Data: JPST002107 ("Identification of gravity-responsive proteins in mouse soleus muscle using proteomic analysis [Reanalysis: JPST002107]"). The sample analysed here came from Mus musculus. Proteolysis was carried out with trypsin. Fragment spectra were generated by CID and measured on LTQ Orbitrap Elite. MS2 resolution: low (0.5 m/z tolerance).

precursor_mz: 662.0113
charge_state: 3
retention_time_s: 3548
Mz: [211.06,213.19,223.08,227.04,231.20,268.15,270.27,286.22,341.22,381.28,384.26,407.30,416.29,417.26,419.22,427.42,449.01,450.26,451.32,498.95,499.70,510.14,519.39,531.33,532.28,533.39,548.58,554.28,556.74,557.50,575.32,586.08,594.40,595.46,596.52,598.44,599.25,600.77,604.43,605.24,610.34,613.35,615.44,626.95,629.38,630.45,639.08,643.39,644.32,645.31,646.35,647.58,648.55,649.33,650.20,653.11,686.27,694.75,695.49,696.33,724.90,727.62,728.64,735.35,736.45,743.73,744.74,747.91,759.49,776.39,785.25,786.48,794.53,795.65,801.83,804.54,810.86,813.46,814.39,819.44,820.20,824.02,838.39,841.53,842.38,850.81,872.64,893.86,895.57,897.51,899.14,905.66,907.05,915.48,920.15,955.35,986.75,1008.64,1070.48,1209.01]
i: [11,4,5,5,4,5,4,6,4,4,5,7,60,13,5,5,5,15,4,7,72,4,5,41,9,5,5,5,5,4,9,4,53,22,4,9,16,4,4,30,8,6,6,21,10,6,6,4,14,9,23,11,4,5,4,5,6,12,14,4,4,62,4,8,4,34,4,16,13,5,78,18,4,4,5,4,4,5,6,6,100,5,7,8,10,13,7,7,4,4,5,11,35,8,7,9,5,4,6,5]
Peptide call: (cam)-ARVDVERDNLIDDLQR, probability 0.65; alternatively anything else, probability 0.35
Neutral mass: 1983.012 Da
Peak labels:
| m/z | ion |
|---|---|
| 268.15 | b2-NH3 |
| 286.22 | y2-NH3 |
| 384.26 | b3 |
| 416.29 | y3 |
| 417.26 | y3 iso1 |
| 499.70 | b8^2+ |
| 531.33 | y4 |
| 532.28 | y4 iso1 |
| 598.44 | b5 |
| 629.38 | y10^2+ or y5-NH3 |
| 646.35 | y5 |
| 727.62 | b12^2+ |
| 743.73 | y12^2+ |
| 759.49 | y6 |
| 785.25 | b13^2+ |
| 841.53 | b14^2+ or y14-H2O^2+ |
| 850.81 | y14^2+ |
| 872.64 | y7 |
| 905.66 | b15^2+ |